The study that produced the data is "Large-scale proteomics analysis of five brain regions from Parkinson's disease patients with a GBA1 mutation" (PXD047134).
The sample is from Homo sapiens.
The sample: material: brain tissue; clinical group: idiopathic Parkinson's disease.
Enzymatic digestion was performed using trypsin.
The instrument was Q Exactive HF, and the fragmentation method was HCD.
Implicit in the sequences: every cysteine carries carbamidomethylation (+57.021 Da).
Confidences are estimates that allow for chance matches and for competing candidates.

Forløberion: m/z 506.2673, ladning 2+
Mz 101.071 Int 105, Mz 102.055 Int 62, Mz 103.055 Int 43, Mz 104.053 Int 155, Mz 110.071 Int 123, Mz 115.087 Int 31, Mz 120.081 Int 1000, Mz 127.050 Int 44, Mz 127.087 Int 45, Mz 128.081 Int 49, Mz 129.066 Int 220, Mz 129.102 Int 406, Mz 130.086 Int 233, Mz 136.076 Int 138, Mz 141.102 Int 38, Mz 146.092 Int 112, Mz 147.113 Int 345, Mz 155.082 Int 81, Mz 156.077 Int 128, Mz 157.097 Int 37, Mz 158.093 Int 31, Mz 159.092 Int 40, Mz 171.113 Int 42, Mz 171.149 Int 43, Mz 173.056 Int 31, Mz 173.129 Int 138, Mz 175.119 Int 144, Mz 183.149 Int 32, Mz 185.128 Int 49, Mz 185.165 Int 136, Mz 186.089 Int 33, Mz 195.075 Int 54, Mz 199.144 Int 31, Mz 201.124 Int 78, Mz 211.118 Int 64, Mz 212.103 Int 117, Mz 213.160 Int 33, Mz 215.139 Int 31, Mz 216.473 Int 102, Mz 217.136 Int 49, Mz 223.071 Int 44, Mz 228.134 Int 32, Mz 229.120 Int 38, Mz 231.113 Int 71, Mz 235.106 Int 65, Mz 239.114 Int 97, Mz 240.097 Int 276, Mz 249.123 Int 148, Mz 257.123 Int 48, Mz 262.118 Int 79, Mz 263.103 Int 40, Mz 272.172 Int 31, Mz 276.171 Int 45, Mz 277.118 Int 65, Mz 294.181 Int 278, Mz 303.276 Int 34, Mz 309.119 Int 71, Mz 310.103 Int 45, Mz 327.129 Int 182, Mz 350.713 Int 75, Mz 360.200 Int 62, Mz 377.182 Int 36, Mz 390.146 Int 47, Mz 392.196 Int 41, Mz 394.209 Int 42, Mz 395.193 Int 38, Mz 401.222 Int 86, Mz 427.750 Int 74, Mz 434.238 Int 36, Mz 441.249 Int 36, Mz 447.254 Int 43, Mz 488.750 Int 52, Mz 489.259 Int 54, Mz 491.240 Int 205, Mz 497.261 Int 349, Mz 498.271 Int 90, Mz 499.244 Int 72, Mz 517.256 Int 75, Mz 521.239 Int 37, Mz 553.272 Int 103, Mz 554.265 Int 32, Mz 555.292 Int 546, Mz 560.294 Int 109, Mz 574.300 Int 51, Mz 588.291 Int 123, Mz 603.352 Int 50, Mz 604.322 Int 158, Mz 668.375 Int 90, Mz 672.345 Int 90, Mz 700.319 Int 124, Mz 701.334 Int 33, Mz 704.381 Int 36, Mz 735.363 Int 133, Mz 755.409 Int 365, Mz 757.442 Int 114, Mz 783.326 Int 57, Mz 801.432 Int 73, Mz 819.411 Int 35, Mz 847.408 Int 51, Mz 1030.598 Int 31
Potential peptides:
  QQSLGGFFK, 99%
PTMs: none | Theoretical neutral mass: 1010.5185 Da | Error: +1.5 ppm | Matched intensity: 49% | Backbone bonds with an ion: 7 of 8 | Neutral mass: 1010.520 Da
Fragment ions:
m/z 101.071: a1
m/z 120.081: imm F
m/z 129.102: y1-H2O
m/z 130.086: y1-NH3
m/z 147.113: y1
m/z 171.113: int(LG)
m/z 173.129: int(SL-CO)
m/z 201.124: int(SL)
m/z 228.134: int(LGG)
m/z 239.114: b2-H2O
m/z 240.097: b2-NH3
m/z 257.123: b2
m/z 262.118: int(GGF)
m/z 276.171: y2-H2O
m/z 294.181: y2
m/z 327.129: b3-NH3
m/z 441.249: y3
m/z 497.261: precursor-H2O^2
m/z 498.271: y4
m/z 553.272: b6-H2O
m/z 555.292: y5
m/z 668.375: y6
m/z 755.409: y7
m/z 847.408: b8-H2O
Further peaks fit a co-eluting peptide: EFMLMNAR [z=2] - y1 175.119, b2 277.118, y3 360.200, y4 491.240, b4 521.239, y5 604.322, y6 735.363